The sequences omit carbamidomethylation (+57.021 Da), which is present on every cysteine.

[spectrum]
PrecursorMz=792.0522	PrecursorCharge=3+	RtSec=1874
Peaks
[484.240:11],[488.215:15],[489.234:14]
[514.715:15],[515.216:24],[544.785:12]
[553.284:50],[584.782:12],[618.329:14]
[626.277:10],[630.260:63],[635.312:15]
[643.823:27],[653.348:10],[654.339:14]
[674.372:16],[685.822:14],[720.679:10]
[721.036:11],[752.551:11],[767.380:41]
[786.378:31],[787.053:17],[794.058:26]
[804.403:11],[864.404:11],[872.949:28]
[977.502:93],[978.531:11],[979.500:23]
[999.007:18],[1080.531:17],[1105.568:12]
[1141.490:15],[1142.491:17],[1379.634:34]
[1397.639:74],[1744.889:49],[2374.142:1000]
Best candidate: TNYHNPADDLKQPIDYTAAAR, probable, 90%
PTMs: none
Precursor mass error: -0.1 ppm
Cleavages seen: 6 of 20
From protein: Aminopeptidase (CCNA_02933, A0A0H3CBT6)
Location: 510-530
Organism: Caulobacter vibrioides
Order not shown by the fragments: T1-N5, P6-D9, P13-I14, D15-R21
Peak annotations: 489.234 int(PIDY) | 514.715 b9(2+) | 553.284 y10(2+) | 630.260 b5 | 635.312 y6-NH3 | 767.380 y7 | 786.378 parent-NH3(3+) | 804.403 b14(2+) | 872.949 y16(2+) | 977.502 y9 | 1105.568 y10 | 1141.490 b10 | 1142.491 b10 13C | 1379.634 b12-H2O | 1397.639 b12 | 1744.889 y16 | 2374.142 parent

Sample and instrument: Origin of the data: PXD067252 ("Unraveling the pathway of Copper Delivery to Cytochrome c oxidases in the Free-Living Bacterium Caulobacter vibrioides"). Derived from Caulobacter vibrioides NA1000. The sample: strain: NA1000; material: whole cells. Proteolysis: trypsin. Spectra were acquired on timsTOF Pro.